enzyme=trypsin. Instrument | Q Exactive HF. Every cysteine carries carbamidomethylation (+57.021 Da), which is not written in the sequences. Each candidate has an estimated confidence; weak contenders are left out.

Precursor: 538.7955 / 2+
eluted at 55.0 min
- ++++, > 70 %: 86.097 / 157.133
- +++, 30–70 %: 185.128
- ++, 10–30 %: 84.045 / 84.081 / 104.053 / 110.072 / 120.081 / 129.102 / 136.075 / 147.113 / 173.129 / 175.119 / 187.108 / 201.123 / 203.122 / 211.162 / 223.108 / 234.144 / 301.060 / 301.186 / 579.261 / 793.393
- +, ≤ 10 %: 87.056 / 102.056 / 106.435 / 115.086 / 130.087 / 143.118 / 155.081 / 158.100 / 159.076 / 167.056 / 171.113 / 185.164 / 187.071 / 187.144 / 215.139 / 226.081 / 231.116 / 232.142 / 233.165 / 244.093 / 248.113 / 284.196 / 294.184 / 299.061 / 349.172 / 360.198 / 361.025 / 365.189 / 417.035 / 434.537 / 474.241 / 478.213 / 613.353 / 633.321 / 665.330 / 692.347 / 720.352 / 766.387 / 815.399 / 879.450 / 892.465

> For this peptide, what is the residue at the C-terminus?
Lysine, symbol K.

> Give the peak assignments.
imm(E-H2O) at 84.05, imm(K-NH3) at 84.08, imm(L/I) at 86.10, imm(E) at 102.06, y1-H2O at 129.10, y1-NH3 at 130.09, y1 at 147.11, a2 at 157.13, internal VT-CO at 173.13, b2 at 185.13, internal TL-CO at 187.14, internal VT at 201.12, internal TL at 215.14, y2 at 234.14, b3 at 284.20, y3 at 349.17, y4 at 478.21, y5 at 579.26, y6 at 692.35, y7 at 793.39, y8 at 892.47

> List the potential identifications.
AIVTLTEN[Deamidated]SK
Match confidence: 99%

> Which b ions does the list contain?
b2 and b3.

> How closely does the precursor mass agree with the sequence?
The error is +0.3 ppm relative to the theoretical m/z of 538.7953.

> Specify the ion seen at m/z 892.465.
At m/z 892.465 the ion is y8, which denotes the last 8 residues (VTLTENSK), charge 1+.

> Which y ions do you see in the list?
y1, y2, y3, y4, y5, y6, y7 and y8.